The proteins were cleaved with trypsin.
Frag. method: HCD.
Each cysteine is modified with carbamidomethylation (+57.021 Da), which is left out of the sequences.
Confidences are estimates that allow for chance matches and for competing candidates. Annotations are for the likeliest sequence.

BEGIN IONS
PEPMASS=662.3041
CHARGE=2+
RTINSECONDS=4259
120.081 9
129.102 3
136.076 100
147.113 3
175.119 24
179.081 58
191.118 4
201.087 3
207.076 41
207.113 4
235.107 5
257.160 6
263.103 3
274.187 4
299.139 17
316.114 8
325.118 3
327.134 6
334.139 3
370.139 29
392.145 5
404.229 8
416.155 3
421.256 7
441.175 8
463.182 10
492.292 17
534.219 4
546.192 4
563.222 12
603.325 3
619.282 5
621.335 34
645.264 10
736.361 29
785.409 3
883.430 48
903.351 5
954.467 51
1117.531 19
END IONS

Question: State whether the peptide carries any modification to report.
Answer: Modified: yes (carbamylation on the N-terminus).

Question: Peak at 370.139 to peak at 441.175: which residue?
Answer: Here the gap is 71.036, a match for alanine (A) with its residue mass of 71.037.

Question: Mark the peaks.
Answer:
120.081,Imm-F
136.076,Imm-Y
175.119,y1
179.081,a1
201.087,int. EA
207.076,b1
207.113,int. YA-28
235.107,int. YA
257.160,y2-17
263.103,int. FD
274.187,y2
316.114,int. DEA
334.139,int. AFD
370.139,b2
392.145,int. FDE
404.229,y3-17
421.256,y3
441.175,b3
463.182,int. AFDE
492.292,y4
603.325,y5-18
621.335,y5
736.361,y6
883.430,y7
903.351,b7
954.467,y8
1117.531,y9

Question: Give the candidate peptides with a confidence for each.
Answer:
1) (carb)-YYAFDEAFVR, 99%